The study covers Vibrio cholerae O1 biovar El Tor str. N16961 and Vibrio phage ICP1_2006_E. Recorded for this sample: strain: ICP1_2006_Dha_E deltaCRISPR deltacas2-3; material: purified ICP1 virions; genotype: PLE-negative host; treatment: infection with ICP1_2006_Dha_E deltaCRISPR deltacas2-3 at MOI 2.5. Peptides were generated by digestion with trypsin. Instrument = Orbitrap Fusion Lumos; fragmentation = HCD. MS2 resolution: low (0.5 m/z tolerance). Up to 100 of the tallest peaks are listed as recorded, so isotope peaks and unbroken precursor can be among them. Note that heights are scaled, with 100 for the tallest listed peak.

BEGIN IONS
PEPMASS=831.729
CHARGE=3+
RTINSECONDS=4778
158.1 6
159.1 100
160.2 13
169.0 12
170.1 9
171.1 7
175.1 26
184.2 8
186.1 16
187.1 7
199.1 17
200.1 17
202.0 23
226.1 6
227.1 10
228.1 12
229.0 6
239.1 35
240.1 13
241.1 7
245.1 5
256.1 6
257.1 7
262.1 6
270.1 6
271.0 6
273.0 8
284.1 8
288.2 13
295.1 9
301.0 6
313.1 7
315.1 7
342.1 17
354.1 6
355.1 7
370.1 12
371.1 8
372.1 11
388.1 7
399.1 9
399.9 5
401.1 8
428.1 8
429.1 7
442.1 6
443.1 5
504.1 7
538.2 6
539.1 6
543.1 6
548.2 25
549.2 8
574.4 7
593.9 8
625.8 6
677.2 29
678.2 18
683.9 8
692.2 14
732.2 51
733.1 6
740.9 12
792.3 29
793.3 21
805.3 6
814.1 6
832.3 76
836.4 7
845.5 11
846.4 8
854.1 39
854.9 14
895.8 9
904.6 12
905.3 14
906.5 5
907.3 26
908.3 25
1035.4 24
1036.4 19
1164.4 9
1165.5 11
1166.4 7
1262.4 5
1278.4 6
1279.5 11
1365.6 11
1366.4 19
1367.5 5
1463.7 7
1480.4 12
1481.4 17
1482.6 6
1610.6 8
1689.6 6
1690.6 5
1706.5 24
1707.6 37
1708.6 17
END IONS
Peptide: ANWSNITPENSN(+0.98)EKDDEFIIR
Probability: 75%
Competing matches: ANWSNITPEN(+0.98)SNEKDDEFIIR, probability 5%
The site of the modification is ambiguous.
Matched peaks (best match): 159.1 W immonium | 169.0 b2-NH3 | 175.1 y1 | 186.1 b2 | 270.1 y2-H2O | 271.0 y2-NH3 | 288.2 y2 | 354.1 b3-H2O | 355.1 b3-NH3 | 372.1 b3 | 401.1 y3 | 442.1 b4-NH3 | 548.2 y4 | 549.2 y4+i | 677.2 y5 | 683.9 y11^2 | 732.2 y12-NH3^2 or y12-H2O^2 | 740.9 y12^2 | 792.3 y6 | 805.3 y13^2 | 854.1 y14^2 | 895.8 y15-NH3^2 or y15-H2O^2 | 904.6 y15^2 | 907.3 y7 | 1035.4 y8 | 1036.4 y8+i | 1164.4 y9 | 1279.5 y10 | 1366.4 y11 | 1367.5 y11+i | 1480.4 y12 | 1689.6 y14-NH3 | 1690.6 y14-NH3+i | 1706.5 y14